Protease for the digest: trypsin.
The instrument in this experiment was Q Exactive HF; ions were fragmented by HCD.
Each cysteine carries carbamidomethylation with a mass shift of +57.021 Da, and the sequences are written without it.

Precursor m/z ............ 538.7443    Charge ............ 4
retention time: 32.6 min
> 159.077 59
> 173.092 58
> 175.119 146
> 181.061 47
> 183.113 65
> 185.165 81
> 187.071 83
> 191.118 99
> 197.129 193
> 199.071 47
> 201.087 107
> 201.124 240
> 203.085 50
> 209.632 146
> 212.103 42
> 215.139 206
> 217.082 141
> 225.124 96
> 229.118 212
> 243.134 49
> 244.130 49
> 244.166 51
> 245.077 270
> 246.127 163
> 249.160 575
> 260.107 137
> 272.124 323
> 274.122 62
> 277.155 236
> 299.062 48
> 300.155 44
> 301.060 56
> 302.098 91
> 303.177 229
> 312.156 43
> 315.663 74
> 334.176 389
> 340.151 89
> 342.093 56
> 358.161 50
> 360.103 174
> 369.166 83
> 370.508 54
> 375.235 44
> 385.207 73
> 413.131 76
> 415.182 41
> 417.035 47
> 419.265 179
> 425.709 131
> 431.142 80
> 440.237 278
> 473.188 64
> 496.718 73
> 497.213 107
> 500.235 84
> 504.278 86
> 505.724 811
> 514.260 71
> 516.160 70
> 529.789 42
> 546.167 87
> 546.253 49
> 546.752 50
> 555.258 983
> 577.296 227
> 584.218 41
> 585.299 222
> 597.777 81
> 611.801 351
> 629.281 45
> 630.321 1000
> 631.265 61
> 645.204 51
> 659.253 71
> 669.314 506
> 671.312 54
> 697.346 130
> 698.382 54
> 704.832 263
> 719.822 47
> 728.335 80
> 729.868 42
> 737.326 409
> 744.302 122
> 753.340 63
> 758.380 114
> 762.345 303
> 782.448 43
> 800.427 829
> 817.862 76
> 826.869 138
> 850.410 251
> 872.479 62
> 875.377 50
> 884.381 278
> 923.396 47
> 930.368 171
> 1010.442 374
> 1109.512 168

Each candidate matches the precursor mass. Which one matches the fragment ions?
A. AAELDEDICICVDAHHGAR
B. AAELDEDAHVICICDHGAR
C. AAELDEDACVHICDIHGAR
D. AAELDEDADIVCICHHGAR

Chosen: D (AAELDEDADIVCICHHGAR). Ion matches (b and y): 13 for A, 14 for B, 13 for C and 25 for D.

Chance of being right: 0.99
Annotation:
159.077: DA-28 internal
173.092: AE-28 internal
175.119: y(1)
187.071: DA internal
201.087: AE internal
201.124: LD-28 internal
215.139: EL-28 internal
217.082: DE-28 internal
225.124: EL-18 internal
229.118: LD internal
243.134: EL internal
244.130: a(3)
245.077: DE internal
246.127: CI-28 internal
260.107: VC internal
272.124: b(3)
274.122: CI internal
300.155: ADI internal
302.098: DAD internal
303.177: y(3)
340.151: ELD-18 internal
342.093: DED-18 internal
358.161: ELD internal
360.103: DED internal
369.166: y(6)(2+)
370.508: y(9)(3+)
385.207: b(4)
415.182: DADI internal
425.709: y(7)(2+)
431.142: DEDA internal
440.237: y(4)
473.188: LDED internal
497.213: y(8)-17(2+)
500.235: b(5)
505.724: y(8)(2+)
555.258: y(9)(2+)
577.296: y(5)
611.801: y(10)(2+)
629.281: b(6)
669.314: y(11)(2+)
704.832: y(12)(2+)
737.326: y(6)
744.302: b(7)
753.340: y(13)-18(2+)
762.345: y(13)(2+)
817.862: y(14)-18(2+)
826.869: y(14)(2+)
850.410: y(7)
875.377: y(15)-18(2+)
884.381: y(15)(2+)
930.368: b(9)
1010.442: y(8)
1109.512: y(9)